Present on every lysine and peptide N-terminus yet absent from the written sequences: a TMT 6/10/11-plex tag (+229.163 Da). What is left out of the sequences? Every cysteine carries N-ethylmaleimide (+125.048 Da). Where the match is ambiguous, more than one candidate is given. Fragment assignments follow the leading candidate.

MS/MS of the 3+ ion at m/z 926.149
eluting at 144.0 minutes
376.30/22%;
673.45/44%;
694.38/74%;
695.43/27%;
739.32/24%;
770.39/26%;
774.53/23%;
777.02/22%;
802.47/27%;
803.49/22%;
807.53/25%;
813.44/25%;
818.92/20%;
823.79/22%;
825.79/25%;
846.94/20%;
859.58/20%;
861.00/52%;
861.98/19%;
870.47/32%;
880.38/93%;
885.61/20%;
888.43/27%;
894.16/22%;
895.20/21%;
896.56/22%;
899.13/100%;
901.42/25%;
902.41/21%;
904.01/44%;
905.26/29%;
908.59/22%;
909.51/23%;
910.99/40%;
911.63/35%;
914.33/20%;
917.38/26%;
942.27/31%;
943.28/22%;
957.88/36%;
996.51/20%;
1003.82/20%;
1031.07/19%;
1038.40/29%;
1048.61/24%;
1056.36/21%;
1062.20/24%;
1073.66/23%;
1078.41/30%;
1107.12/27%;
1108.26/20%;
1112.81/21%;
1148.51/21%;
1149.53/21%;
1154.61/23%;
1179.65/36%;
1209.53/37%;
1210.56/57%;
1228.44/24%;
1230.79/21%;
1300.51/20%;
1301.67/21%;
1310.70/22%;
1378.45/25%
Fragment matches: y6 694.38, y7 +L 807.53, y10 +GSS 1038.40, y12 +FD 1300.51, y18++ 1003.82, b5 770.39, b6 +M 901.42, b15++ 942.27, b22++ 1301.67, b13-H2O++ 861.00, y6 M+1 695.43
Proposed peptide: LTLNVMVDDFVFDGSSLPADVHR
Conf.: fairly high
Chemical formula: C121[13C]4H195N30[15N]O38S
Calculated mass: 2775.4105 Da
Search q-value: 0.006
Protein match: Lipid scramblase CLPTM1L (Clptm1l, Q8BXA5)
Location: 175-197
Organism: Mus musculus
Stretches of unproven order: L1-V5, V7-V11, F12-D13, G14-S15, P18-H22

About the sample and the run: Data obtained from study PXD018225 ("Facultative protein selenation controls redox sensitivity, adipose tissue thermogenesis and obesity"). Biological source: Mus musculus. Proteolytic enzyme: trypsin. The instrument was LTQ Orbitrap Velos, and the fragmentation method was CID. Expect fragment mass errors of up to 0.5 m/z.